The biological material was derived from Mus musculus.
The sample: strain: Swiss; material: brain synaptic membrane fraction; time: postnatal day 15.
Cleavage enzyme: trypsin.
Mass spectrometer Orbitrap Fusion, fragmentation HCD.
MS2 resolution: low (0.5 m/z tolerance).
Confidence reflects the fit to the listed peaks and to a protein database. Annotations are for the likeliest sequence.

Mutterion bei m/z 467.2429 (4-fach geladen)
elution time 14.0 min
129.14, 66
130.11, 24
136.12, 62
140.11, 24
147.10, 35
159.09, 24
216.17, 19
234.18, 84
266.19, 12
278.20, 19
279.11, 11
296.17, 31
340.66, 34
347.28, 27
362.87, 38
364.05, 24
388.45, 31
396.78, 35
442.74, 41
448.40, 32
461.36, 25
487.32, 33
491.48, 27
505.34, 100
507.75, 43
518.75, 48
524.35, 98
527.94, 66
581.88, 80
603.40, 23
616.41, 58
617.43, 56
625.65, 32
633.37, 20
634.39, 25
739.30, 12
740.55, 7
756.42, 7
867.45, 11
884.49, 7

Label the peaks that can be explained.
147.10,y(1)
234.18,y(2)
347.28,y(3)
448.40,y(4)
505.34,y(5)
633.37,y(6)
159.09,b(2)
296.17,b(3)
756.42,b(7)
884.49,b(9)
442.74,b(9) 2+
524.35,b(10) 2+
581.88,b(11) 2+
388.45,b(11) 3+
129.14,y(1)-H2O
216.17,y(2)-H2O
278.20,b(3)-H2O
867.45,b(9)-NH3
136.12,Imm-Y

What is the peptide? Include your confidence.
{"SAHKGFKGAYDAQGTLSK": "firm"}

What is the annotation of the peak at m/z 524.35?
What appears at m/z 524.35 is b(10) 2+, namely the first 10 residues (SAHKGFKGAY), charge 2+.

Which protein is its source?
Isoform 4 of Myelin basic protein (Mbp, P04370-4), residues 160 to 177; it is shared, with other genes numbering 1.

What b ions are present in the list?
b2, b3, b7, b9, b10 and b11.